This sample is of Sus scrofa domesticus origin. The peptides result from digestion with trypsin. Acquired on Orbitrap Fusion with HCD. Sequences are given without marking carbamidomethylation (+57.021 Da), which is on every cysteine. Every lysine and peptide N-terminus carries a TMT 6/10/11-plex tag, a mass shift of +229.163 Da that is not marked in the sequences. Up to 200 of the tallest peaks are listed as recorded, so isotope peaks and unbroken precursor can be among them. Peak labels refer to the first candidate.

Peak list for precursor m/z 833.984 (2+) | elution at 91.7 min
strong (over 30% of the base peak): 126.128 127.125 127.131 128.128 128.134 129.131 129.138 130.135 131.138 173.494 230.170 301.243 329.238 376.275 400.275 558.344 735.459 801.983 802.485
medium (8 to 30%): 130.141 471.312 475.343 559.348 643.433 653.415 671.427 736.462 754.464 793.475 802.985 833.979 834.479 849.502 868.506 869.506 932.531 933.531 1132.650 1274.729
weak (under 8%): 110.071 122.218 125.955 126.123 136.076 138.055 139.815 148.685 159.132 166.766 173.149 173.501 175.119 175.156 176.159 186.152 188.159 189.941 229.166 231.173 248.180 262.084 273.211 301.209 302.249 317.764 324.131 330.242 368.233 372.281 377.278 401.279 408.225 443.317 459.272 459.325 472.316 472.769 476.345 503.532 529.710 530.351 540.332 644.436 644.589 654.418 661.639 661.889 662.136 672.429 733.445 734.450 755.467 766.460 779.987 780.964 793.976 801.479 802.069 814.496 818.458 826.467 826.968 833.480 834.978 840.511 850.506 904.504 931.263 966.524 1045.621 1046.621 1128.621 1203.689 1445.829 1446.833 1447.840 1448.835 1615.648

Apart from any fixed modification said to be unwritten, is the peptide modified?
Yes (oxidation on M6).

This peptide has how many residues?
11 residues.

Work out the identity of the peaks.
376.275	y1
475.343	y2
735.459	y4
849.502	y5
329.238	b1
400.275	b2
471.312	b3
558.344	b4
671.427	b5
818.458	b6
1045.621	y7-CH4SO
1132.650	y8-CH4SO
1203.689	y9-CH4SO
1274.729	y10-CH4SO
540.332	b4-H2O
653.415	b5-H2O
754.464	b6-CH4SO
868.506	b7-CH4SO
1128.621	b9-CH4SO
301.243	a1
372.281	a2
443.317	a3
530.351	a4
643.433	a5
801.983	prec-CH4SO^2
833.979	prec^2
262.084	int(M(+15.99)N)
136.076	imm Y
230.170	tag ion
126.123	reporter
126.128	reporter
127.125	reporter
127.131	reporter
128.128	reporter
128.134	reporter
129.131	reporter
129.138	reporter
130.135	reporter
130.141	reporter
131.138	reporter
231.173	tag ion M+1
302.249	a1 M+1
330.242	b1 M+1
377.278	y1 M+1
401.279	b2 M+1
472.316	b3 M+1
476.345	y2 M+1
559.348	b4 M+1
644.436	a5 M+1
654.418	b5-H2O M+1
672.429	b5 M+1
736.462	y4 M+1
755.467	b6-CH4SO M+1
802.485	prec-CH4SO^2 M+1
802.985	prec-CH4SO^2 M+2
834.479	prec^2 M+1
834.978	prec^2 M+2
850.506	y5 M+1
869.506	b7-CH4SO M+1
1046.621	y7-CH4SO M+1

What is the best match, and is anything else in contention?
VAASIM(+15.99)NPYVK
Probability correct: 99%

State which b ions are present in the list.
b1, b2, b3, b4, b5 and b6.

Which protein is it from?
ATP synthase peripheral stalk subunit OSCP, mitochondrial (ATP5PO, Q2EN81), residues 74 to 84; number of other genes with the same peptide: 4.

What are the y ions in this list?
y1, y2, y4 and y5.

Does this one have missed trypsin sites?
Missed cleavages: none.